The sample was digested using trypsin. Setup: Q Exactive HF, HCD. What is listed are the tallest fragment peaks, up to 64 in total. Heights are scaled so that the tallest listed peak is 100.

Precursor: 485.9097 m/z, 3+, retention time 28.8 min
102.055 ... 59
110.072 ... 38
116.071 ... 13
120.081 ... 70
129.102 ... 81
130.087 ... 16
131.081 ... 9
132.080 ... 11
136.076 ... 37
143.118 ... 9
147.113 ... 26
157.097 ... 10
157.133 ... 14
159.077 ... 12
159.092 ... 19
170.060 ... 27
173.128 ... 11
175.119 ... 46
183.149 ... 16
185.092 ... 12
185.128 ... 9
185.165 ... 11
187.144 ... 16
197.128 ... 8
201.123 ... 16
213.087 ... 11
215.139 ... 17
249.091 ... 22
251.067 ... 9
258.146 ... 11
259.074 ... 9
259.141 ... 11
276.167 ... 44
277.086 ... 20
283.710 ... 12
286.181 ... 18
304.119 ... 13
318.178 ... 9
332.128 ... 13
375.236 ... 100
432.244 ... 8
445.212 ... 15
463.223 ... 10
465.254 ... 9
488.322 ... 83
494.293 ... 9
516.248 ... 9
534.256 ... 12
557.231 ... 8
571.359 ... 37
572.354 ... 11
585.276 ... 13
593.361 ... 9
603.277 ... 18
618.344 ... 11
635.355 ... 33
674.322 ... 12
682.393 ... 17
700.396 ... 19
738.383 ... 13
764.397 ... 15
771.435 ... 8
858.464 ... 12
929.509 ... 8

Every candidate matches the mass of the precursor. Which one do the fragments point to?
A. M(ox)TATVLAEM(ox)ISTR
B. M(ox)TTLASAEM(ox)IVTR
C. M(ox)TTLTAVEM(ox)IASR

B, i.e. M(ox)TTLASAEM(ox)IVTR. b and y ions matched in the spectrum: 3 for A, 10 for B and 3 for C.

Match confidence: 99%
Assignments: 102.055 immonium E, 175.119 y1, 185.092 b2-CH4SO, 249.091 b2, 259.141 y2-NH3, 276.167 y2, 286.181 y5-CH4SO(2+), 318.178 y5(2+), 332.128 b3-H2O, 375.236 y3, 445.212 b4-H2O, 463.223 b4, 488.322 y4, 516.248 b5-H2O, 534.256 b5, 571.359 y5-CH4SO, 603.277 b6-H2O, 635.355 y5, 674.322 b7-H2O, 700.396 y6-CH4SO, 764.397 y6, 771.435 y7-CH4SO, 858.464 y8-CH4SO, 929.509 y9-CH4SO